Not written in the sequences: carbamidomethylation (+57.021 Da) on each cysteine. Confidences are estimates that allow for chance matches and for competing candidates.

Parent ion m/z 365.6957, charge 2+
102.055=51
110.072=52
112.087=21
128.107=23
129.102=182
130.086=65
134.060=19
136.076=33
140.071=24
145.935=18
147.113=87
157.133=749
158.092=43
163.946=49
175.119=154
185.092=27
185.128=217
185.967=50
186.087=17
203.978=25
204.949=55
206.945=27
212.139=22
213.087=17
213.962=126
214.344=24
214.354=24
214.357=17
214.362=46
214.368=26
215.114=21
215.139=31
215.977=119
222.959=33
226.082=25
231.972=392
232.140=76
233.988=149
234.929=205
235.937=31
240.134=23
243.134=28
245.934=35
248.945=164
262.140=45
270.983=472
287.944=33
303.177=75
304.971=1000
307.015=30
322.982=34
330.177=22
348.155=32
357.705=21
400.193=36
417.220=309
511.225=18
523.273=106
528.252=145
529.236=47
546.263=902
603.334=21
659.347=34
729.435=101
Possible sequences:
1. ALENAGR | almost certain
Elemental formula: C29H51N11O11
Intensity explained: 41%
Measured neutral mass: 729.377 Da
Cleavage: one end was not made by the enzyme
Residues the ladder does not order: none
Labelled peaks:
102.055=51 E immonium
110.072=52 n/a
112.087=21 R-NH3 immonium
128.107=23 n/a
129.102=182 n/a
130.086=65 n/a
134.060=19 n/a
136.076=33 n/a
140.071=24 n/a
145.935=18 n/a
147.113=87 n/a
157.133=749 a2
158.092=43 y1-NH3
163.946=49 n/a
175.119=154 y1
185.092=27 n/a
185.128=217 b2
185.967=50 n/a
186.087=17 n/a
203.978=25 n/a
204.949=55 n/a
206.945=27 n/a
212.139=22 n/a
213.087=17 n/a
213.962=126 n/a
214.344=24 n/a
214.354=24 n/a
214.357=17 n/a
214.362=46 n/a
214.368=26 n/a
215.114=21 y2-NH3
215.139=31 n/a
215.977=119 n/a
222.959=33 n/a
226.082=25 n/a
231.972=392 n/a
232.140=76 y2
233.988=149 n/a
234.929=205 n/a
235.937=31 n/a
240.134=23 n/a
243.134=28 n/a
245.934=35 n/a
248.945=164 n/a
262.140=45 n/a
270.983=472 n/a
287.944=33 n/a
303.177=75 y3
304.971=1000 n/a
307.015=30 n/a
322.982=34 n/a
330.177=22 y6++
348.155=32 n/a
357.705=21 n/a
400.193=36 y4-NH3
417.220=309 y4
511.225=18 n/a
523.273=106 n/a
528.252=145 y5-H2O
529.236=47 y5-NH3
546.263=902 y5
603.334=21 n/a
659.347=34 y6
729.435=101 n/a

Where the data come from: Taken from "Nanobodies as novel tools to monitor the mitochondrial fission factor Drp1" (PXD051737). This one is from Homo sapiens. Experimental condition: strain: U2OS; material: cell lysate pull-down (bound fraction); extract: nanotrap immunoprecipitation. Proteins were proteolysed with trypsin. The mass spectrometer was Q Exactive HF. Fragment peaks have been charge-reduced to 1+ wherever their charge could be determined.